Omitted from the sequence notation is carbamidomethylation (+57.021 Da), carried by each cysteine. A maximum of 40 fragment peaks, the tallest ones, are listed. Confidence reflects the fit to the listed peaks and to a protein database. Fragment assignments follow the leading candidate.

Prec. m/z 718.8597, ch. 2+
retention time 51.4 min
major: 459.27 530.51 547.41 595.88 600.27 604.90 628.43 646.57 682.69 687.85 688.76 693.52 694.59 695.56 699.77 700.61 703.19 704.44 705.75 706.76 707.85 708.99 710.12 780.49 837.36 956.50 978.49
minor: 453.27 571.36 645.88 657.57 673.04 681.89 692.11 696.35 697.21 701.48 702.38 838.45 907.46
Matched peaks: 956.50 y9, 547.41 y10++, 604.90 y11++, 453.27 a4, 710.12 p-H2O++
Best candidate: IDDHLGSYAPNTK(+6.02) - tentative
Precursor neutral mass: 1435.705 Da

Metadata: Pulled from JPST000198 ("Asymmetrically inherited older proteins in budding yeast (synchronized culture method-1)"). The analysed material came from Saccharomyces cerevisiae. Sample conditions: material: daughter cells; treatment: alpha-factor synchronization; time: one cell cycle after G1 release; fraction: fraction 8. Digestion was done with trypsin. Recorded on LTQ Orbitrap. The fragment scans are low resolution (about ±0.5 m/z).